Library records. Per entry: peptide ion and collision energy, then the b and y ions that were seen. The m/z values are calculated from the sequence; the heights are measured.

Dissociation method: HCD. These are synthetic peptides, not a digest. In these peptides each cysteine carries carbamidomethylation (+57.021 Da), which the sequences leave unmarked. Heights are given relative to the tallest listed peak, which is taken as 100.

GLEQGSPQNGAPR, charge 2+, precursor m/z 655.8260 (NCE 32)
171.113 22 b2
175.119 3 y1
272.172 23 y2
300.155 8 b3
343.209 4 y3
370.196 16 y7(2+)
400.230 12 y4
413.712 1 y8(2+)
428.214 1 b4
506.252 2 y10(2+)
514.273 12 y5
572.267 3 b6
642.332 5 y6
739.385 100 y7
826.417 26 y8
883.438 79 y9
1011.497 27 y10
1140.539 7 y11

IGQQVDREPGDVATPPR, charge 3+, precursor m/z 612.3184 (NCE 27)
171.113 16 b2
175.119 4 y1
185.116 6 y3(2+)
235.640 6 y4(2+)
272.172 3 y2
299.171 31 b3
320.692 3 y6(2+)
369.224 55 y3
427.230 18 b4
455.243 32 y9(2+)
463.738 11 b8(2+)
470.272 64 y4
512.265 5 b9(2+)
526.298 9 b5
540.775 6 b10(2+)
541.309 100 y5
597.815 22 y11(2+)
598.289 74 b11(2+)
640.378 34 y6
647.823 23 b12(2+)
655.328 77 y12(2+)
683.341 11 b13(2+)
704.863 84 y13(2+)
733.865 4 b14(2+)
755.405 10 y7
768.892 98 y14(2+)
797.426 3 b7
812.426 12 y8
832.921 15 y15(2+)
861.432 98 y16(2+)
909.479 15 y9
926.469 22 b8
1038.521 1 y10
1080.543 2 b10
1195.570 9 b11
1294.639 2 b12

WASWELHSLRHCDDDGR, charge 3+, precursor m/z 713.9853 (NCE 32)
175.119 8 y1
232.140 74 y2
258.124 21 b2
345.156 14 b3
347.167 23 y3
462.194 16 y4
515.710 3 y8(2+)
572.252 7 y9(2+)
615.768 28 y10(2+)
684.297 37 y11(2+)
740.839 42 y12(2+)
805.360 44 y13(2+)
874.311 8 y7
898.400 37 y14(2+)
941.916 100 y15(2+)
954.908 4 b15(2+)
977.435 45 y16(2+)

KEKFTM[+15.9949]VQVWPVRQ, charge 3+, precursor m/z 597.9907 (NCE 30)
147.076 7 y1
250.153 11 y4(2+)
258.145 1 b2
303.178 4 y2
343.193 9 y5(2+)
386.240 3 b3
391.199 3 b6(2+)
402.246 3 y3
440.733 9 b7(2+)
499.299 100 y4
504.763 17 b8(2+)
533.308 2 b4
554.297 10 b9(2+)
634.356 3 b5
647.337 4 b10(2+)
685.378 61 y5
767.914 2 y12(2+)
781.391 4 b6
784.446 33 y6
823.448 1 b13(2+)
832.435 2 y13(2+)
880.460 6 b7
912.505 10 y7
1008.518 4 b8
1011.573 2 y8
1107.587 6 b9

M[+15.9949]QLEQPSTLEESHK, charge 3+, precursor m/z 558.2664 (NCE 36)
147.113 71 y1
276.101 98 b2
284.172 56 y2
371.204 64 y3
389.185 82 b3
500.246 42 y4
514.256 20 y9(2+)
518.228 74 b4
629.289 100 y5
646.286 61 b5
742.373 69 y6
843.421 63 y7
930.453 34 y8
1027.505 37 y9

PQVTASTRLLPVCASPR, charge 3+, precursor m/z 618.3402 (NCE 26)
226.119 38 b2
325.187 12 b3
393.700 8 y7(2+)
477.772 5 b9(2+)
534.314 12 b10(2+)
590.271 2 y5
678.874 8 y12(2+)
714.393 12 y13(2+)
764.917 52 y14(2+)
786.393 18 y7
814.451 100 y15(2+)
878.480 25 y16(2+)
1067.621 2 b10

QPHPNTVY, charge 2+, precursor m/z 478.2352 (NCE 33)
182.081 100 y1
226.119 3 b2
281.150 5 y2
287.640 4 b5(2+)
338.164 5 b6(2+)
363.178 19 b3
460.230 3 b4
574.273 6 b5
593.293 1 y5
675.321 42 b6
730.352 3 y6
774.389 9 b7

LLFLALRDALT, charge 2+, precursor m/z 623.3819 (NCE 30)
120.066 21 y1
227.175 75 b2
374.244 41 b3
436.764 5 y8(2+)
471.792 8 b8(2+)
487.328 4 b4
507.311 5 b9(2+)
558.365 5 b5
575.315 13 y5
688.399 29 y6
759.436 78 y7
827.550 5 b7
872.520 59 y8
942.577 9 b8
1013.614 51 b9
1019.588 100 y9
1126.698 18 b10
1132.672 10 y10

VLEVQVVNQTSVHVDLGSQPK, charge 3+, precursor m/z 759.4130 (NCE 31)
213.160 100 b2
244.166 79 y2
342.202 90 b3
441.271 12 b4
569.329 18 b5
629.362 28 y6
634.336 23 y12(2+)
744.389 23 y7
755.386 64 y14(2+)
804.921 84 y15(2+)
843.457 24 y8
854.455 44 y16(2+)
909.491 21 b17(2+)
918.484 33 y17(2+)
968.018 17 y18(2+)
980.516 55 y9
1032.540 29 y19(2+)
1079.584 18 y10
1166.616 23 y11
1267.664 32 y12
1509.766 20 y14

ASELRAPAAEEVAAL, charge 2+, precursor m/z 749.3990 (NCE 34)
132.102 12 y1
159.076 4 b2
203.139 19 y2
274.176 5 y3
288.119 4 b3
363.201 2 b7(2+)
398.719 5 b8(2+)
401.203 2 b4
434.238 12 b9(2+)
498.759 39 b10(2+)
557.304 13 b5
563.280 55 b11(2+)
612.815 9 b12(2+)
628.341 14 b6
648.333 3 b13(2+)
796.431 21 b8
867.468 31 b9
996.511 41 b10
1125.553 100 b11
1224.622 11 b12
1295.659 8 b13
1366.696 2 b14

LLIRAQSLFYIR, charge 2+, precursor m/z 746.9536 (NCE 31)
175.119 100 y1
227.175 33 b2
997.547 67 y8
1042.641 33 b9
1318.788 33 b11